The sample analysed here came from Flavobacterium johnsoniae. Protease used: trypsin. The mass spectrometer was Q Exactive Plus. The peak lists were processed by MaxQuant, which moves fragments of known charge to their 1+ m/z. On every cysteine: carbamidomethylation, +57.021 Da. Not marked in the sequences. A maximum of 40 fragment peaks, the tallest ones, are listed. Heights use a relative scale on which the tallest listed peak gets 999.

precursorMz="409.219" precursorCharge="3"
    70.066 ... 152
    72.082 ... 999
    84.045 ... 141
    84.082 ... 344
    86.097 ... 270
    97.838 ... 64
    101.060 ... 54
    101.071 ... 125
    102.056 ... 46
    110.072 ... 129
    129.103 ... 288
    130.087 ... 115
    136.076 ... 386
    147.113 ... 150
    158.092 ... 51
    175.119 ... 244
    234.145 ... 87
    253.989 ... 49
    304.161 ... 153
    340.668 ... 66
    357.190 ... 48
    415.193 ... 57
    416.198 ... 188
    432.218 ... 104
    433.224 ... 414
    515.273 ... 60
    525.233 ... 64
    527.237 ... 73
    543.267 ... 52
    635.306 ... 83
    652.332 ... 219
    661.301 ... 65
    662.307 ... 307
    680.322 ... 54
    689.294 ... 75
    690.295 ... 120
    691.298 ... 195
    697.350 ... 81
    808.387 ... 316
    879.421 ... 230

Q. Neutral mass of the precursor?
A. 1224.635 Da; that is (m/z − 1.00728) times 3.

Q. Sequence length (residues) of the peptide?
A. It has 10 residues.

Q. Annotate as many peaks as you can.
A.
84.045	Imm-E-18
84.082	Imm-K-17
86.097	Imm-L/I
101.071	Imm-Q
102.056	Imm-E
110.072	Imm-H
129.103	y1-18
130.087	y1-17
147.113	y1
234.145	y2
340.668	b5(2+)
357.190	b3
515.273	a4
543.267	b4
652.332	a5
662.307	b5-18
680.322	b5
808.387	b6
879.421	b7

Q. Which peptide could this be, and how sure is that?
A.
1. REAWHQALSK [almost certain]